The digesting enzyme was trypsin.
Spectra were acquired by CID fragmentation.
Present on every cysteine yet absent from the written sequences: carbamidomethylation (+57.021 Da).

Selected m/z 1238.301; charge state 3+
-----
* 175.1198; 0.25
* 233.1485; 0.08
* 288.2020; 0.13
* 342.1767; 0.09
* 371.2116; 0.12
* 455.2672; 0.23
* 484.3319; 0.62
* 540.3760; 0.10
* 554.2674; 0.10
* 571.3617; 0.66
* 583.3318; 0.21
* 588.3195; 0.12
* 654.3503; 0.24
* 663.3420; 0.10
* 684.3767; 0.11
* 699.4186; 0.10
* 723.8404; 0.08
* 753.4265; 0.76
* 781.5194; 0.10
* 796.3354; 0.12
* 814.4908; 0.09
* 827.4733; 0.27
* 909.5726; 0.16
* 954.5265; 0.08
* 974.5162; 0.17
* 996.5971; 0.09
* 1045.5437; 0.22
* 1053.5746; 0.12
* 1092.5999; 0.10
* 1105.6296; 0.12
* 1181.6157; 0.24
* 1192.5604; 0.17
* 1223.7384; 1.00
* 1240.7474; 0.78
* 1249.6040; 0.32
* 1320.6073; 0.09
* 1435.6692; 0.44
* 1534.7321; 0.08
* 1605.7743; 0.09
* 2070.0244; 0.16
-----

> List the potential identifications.
AQAALQAVNSVQSGNLALAASAAAVDAGM[+15.9949]AM[+15.9949]AGQSPVLR
Assignment confidence: high, 99%

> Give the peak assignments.
- 175.1198: y1+ +R
- 288.2020: y2+ +L
- 484.3319: y4+ +PV
- 571.3617: y5+ +S
- 699.4186: y6+ +Q
- 827.4733: y8+ +AG
- 974.5162: y9+ +M[+15.9949]
- 1045.5437: y10+ +A
- 1192.5604: y11+ +M[+15.9949]
- 1249.6040: y12+ +G
- 1435.6692: y14+ +DA
- 1534.7321: y15+ +V
- 1605.7743: y16+ +A
- 342.1767: b4+
- 455.2672: b5+ +L
- 654.3503: b7+ +QA
- 753.4265: b8+ +V
- 1053.5746: b11+ +NSV
- 1181.6157: b12+ +Q

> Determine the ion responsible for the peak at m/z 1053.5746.
The ion observed at m/z 1053.5746 is b11+. It represents the first 11 residues (AQAALQAVNSV), charge 1+.

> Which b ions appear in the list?
b4, b5, b7, b8, b11 and b12.

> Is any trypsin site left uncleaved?
It has none.

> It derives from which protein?
Polypyrimidine tract-binding protein 1 (PTBP1, P26599), residues 147 to 185.